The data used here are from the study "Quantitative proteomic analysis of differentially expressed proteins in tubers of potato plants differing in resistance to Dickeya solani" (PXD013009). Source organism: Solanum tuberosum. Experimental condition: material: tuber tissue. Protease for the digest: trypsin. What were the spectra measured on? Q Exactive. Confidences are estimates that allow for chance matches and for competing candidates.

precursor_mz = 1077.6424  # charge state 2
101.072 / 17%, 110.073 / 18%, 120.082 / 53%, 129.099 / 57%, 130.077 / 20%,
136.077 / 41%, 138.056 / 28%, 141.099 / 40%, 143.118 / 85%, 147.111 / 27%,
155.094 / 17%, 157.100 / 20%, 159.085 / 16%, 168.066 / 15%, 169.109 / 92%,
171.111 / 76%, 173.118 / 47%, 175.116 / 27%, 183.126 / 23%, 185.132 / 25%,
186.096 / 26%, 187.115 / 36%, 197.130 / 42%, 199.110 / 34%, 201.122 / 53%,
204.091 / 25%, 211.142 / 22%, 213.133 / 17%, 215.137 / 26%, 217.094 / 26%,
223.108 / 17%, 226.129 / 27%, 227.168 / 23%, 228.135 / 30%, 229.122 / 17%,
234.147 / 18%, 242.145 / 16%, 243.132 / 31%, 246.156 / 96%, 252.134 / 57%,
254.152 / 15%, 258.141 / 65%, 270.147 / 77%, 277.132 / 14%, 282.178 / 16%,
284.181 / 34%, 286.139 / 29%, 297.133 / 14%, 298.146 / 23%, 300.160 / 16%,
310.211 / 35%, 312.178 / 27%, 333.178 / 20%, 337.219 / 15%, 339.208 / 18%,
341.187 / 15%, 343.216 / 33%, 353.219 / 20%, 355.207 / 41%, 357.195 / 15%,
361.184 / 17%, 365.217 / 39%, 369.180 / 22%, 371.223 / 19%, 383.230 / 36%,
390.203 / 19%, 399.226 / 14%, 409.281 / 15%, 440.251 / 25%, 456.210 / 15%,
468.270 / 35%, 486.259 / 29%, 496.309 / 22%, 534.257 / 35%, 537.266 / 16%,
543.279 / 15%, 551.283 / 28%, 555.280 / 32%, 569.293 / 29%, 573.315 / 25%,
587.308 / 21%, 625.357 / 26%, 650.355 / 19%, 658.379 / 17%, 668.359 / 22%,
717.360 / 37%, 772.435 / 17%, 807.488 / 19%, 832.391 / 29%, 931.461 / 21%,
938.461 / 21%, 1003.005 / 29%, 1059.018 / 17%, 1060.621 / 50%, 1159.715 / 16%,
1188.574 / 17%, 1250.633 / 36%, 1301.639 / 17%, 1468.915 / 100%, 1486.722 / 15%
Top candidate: SLGIDTVPVLVGPVSFLLLSK
ID confidence: 99%
Mods: none
Precursor error: -0.4 ppm
Matched intensity: 18%
Bond coverage: 11 of 20
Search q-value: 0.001
Observed mass: 2153.270 Da
Order taken from the database: S1-L2, P8-L10, G12-V14, S15-L19
Peak annotations: 120.082 immonium F, 147.111 y_1, 201.122 b_2, 234.147 y_2, 258.141 b_3, 353.219 b_4-H2O, 371.223 b_4, 486.259 b_5, 569.293 b_6-H2O, 587.308 b_6, 668.359 b_7-H2O, 807.488 y_7, 1060.621 y_10, 1159.715 y_11, 1468.915 y_14